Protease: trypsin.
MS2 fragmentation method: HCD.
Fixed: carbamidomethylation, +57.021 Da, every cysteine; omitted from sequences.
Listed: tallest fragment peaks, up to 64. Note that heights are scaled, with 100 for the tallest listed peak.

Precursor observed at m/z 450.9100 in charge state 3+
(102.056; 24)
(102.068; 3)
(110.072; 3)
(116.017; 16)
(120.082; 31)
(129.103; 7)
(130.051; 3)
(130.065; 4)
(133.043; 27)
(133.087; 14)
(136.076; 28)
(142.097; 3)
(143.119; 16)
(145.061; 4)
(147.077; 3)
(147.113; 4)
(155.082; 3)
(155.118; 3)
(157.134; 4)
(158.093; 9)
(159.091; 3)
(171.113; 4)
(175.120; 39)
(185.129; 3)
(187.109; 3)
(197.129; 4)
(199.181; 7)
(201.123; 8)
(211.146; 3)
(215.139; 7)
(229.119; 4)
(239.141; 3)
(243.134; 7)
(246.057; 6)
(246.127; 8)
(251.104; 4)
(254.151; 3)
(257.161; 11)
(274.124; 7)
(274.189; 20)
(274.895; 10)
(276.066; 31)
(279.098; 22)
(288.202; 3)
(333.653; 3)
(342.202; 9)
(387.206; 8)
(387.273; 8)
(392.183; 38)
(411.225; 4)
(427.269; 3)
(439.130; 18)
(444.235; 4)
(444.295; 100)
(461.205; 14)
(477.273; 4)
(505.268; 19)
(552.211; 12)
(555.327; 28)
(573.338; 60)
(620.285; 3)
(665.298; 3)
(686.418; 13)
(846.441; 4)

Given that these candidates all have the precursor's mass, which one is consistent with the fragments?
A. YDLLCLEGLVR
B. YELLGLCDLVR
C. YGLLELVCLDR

A - YDLLCLEGLVR. Matched fragment ions of the b and y series: 10 for A, 3 for B and 1 for C.

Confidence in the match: 99%
Fragment annotation: [(444.295, "y4"), (573.338, "y5"), (175.120, "y1"), (392.183, "b3"), (136.076, "imm(Y)"), (555.327, "y5-H2O"), (133.043, "imm(C(cam))"), (102.056, "imm(E)"), (279.098, "b2"), (274.189, "y2"), (505.268, "b4"), (143.119, "internal-GL-CO"), (686.418, "y6"), (257.161, "y2-NH3"), (158.093, "y1-NH3"), (342.202, "internal-DLL"), (201.123, "internal-DL-CO"), (387.273, "y3"), (246.127, "internal-LC-CO"), (387.206, "internal-LLC"), (215.139, "internal-LE-CO"), (243.134, "internal-LE"), (274.124, "internal-LC"), (171.113, "internal-GL"), (229.119, "internal-DL"), (477.273, "a4"), (251.104, "a2"), (665.298, "b5"), (427.269, "y4-NH3")]